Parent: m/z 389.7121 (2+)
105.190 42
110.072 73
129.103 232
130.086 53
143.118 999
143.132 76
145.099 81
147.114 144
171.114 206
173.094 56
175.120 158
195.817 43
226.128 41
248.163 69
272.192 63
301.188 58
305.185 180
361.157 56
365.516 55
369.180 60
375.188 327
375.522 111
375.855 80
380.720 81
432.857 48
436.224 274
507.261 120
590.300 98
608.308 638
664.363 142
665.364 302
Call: GITAMGTK (very high)
Modifications: none
Molecular formula: C32H59N9O11S
Precursor mass error: +5.4 ppm
Share of listed intensity explained: 65%
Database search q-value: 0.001
Source protein: DNA gyrase subunit A (gyrA, A0A1M6D0Y0)
Residues: 532-539
Precursor neutral mass: 777.410 Da
Order taken from the database: G1-I2
What each peak is:
y1-H2O 129.103
y1-NH3 130.086
a2 143.118
internal TA-CO 145.099
y1 147.114
b2 171.114
internal TA 173.094
y2 248.163
y3 305.185
internal TAMG 361.157
y4 436.224
y5 507.261
y6-H2O 590.300
y6 608.308

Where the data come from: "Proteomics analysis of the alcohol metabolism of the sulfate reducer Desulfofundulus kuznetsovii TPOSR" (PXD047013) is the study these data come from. Sampled organism(s): Desulfofundulus sp. TPOSR. The sample: strain: TPOSR (DSM 110707); genome: GCF_011393055.1; material: cells; treatment: lactate (20 mM) as electron donor; time: mid-exponential phase. Proteolysis was carried out with trypsin. The spectra come from Orbitrap Exploris 480, and fragmentation was by HCD.